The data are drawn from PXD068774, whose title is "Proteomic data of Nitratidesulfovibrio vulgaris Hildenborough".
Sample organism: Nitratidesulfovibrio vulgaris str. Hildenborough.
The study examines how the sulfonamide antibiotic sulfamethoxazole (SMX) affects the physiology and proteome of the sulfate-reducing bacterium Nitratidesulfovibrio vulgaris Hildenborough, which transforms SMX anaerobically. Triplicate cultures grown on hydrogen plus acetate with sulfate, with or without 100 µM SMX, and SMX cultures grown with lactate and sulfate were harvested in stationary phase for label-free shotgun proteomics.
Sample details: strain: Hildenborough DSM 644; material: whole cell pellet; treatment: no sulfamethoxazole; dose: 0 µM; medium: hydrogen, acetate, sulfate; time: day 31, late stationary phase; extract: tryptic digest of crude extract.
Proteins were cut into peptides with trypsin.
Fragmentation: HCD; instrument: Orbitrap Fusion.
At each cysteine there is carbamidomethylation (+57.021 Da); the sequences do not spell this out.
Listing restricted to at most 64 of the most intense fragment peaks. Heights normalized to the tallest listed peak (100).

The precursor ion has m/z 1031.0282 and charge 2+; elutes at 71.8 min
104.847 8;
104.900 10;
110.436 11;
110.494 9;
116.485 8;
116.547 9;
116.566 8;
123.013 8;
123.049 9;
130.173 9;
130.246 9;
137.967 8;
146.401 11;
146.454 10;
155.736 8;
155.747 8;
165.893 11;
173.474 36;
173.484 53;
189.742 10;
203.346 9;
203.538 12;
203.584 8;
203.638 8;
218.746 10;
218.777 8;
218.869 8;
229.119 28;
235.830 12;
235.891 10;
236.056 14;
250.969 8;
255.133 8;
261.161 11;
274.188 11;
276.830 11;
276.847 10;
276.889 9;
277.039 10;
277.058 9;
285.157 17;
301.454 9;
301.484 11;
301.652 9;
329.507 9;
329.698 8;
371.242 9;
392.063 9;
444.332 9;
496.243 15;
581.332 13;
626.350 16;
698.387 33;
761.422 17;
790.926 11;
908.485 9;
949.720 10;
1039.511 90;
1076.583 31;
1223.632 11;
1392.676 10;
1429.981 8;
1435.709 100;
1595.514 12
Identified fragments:
b_2: 229.12
y_2: 274.19
int IGN: 285.16
y_3: 371.24
b_5-17: 496.24
b_6: 626.35
y_6: 698.39
y_9: 1039.51
y_11: 1223.63
y_13: 1435.71
Ranked matches:
#1 VEIGNLPDALPEDTPEPVR: high, 90%
Modifications: none
Chemical formula: C90H145N23O32
Calculated monoisotopic mass: 2060.0426 Da
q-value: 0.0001
From protein: Arginine decarboxylase (speA, Q72F01)
Position in protein: 384-402
Order not fixed by the main ion series: V1-E2, I3-L6, P7-D8, A9-L10, P11-D13, T14-E16, V18-R19